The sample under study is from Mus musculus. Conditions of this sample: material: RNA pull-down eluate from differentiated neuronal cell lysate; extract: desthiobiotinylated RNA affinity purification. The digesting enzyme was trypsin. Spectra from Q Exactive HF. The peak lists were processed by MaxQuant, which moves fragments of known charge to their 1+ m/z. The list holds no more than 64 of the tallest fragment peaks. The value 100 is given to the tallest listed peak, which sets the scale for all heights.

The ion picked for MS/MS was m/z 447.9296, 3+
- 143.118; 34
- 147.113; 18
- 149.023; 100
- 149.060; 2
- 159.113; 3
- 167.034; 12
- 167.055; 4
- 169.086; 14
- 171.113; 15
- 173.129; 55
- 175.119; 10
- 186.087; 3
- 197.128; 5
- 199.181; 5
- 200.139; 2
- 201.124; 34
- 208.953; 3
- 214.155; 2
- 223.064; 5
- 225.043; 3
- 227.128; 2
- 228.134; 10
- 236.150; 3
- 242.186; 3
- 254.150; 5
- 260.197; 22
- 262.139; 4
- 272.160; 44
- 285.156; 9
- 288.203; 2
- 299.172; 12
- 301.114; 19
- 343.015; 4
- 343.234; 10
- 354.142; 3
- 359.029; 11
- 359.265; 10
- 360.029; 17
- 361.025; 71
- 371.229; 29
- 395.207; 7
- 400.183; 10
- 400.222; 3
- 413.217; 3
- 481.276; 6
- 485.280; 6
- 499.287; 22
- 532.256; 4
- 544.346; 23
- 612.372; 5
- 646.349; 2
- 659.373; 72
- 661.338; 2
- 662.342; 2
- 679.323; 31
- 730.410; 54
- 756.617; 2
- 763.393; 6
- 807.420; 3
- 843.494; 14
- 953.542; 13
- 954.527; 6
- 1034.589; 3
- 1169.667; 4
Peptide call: SLAVQLADGQVLK, 0.99
Modifications: none | Calculated mass: 1340.7664 Da | Error: +0.5 ppm | Matched intensity: 60% | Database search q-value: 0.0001 | From protein: Elongator complex protein 1 (Elp1, Q7TT37) | Location: 569-581 | Measured neutral mass: 1340.767 Da
Assigned peaks:
| m/z | ion |
|---|---|
| 147.113 | y1 |
| 260.197 | y2 |
| 359.265 | y3 |
| 544.346 | y5 |
| 659.373 | y6 |
| 730.410 | y7 |
| 843.494 | y8 |
| 201.124 | b2 |
| 272.160 | b3 |
| 371.229 | b4 |
| 499.287 | b5 |
| 612.372 | b6 |
| 242.186 | y2-H2O |
| 953.542 | y9-H2O |
| 954.527 | y9-NH3 |
| 254.150 | b3-H2O |
| 481.276 | b5-H2O |
| 173.129 | a2 |
| 343.234 | a4 |
| 143.118 | int. AV-CO |
| 171.113 | int. AV |
| 186.087 | int. GQ |
| 200.139 | int. VQ-CO |
| 228.134 | int. VQ |
| 285.156 | int. GQV |
| 299.172 | int. AVQ |
| 301.114 | int. DGQ |
| 400.183 | int. DGQV |